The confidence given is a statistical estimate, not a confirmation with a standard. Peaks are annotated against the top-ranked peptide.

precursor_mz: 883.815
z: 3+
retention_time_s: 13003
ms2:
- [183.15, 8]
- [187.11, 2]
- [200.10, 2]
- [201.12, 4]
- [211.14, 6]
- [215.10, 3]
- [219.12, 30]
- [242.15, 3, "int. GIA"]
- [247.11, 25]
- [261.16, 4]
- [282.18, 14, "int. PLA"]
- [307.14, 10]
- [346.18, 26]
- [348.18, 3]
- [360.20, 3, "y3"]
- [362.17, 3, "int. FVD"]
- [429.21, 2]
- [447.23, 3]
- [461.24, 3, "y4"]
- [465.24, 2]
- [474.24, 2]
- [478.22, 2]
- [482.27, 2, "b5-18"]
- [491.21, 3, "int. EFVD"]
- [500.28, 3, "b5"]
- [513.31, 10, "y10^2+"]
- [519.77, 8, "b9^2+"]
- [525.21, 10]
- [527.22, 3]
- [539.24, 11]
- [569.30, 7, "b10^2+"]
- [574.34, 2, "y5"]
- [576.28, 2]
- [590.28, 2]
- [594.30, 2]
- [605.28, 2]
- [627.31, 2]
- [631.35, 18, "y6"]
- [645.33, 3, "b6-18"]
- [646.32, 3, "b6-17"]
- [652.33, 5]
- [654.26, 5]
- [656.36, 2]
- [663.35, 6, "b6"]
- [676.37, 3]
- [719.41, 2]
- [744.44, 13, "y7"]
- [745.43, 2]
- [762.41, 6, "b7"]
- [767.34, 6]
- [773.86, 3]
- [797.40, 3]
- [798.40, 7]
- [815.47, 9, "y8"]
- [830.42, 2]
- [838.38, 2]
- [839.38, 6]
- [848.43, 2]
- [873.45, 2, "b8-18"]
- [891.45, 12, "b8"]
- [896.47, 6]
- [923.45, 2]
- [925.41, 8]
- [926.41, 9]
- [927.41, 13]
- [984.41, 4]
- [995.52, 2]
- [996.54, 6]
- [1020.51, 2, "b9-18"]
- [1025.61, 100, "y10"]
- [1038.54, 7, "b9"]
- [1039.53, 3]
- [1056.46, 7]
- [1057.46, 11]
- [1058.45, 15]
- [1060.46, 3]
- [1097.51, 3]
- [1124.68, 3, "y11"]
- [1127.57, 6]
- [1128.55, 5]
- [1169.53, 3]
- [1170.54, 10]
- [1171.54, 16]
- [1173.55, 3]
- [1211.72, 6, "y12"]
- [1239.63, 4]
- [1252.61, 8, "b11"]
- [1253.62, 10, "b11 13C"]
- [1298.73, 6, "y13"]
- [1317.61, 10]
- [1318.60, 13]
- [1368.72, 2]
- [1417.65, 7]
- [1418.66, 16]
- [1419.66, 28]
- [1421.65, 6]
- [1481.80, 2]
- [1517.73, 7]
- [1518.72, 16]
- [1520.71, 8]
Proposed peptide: [+43.0058]-SKGIAYVEFVDVSSVPLAIGLTGQR
Est. probability: 0.99
Formula: C119H193N31O37
Calculated monoisotopic mass: 2648.4174 Da
Matched intensity: 37%
Bond coverage: 17 of 24
Protein: RNA-binding protein 39 (RBM39, Q14498)
Taxon: Homo sapiens
Measured neutral mass: 2648.423 Da

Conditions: Species sampled: Homo sapiens. The sample: strain: LoVo. Protease: trypsin. Fragmentation was done with HCD.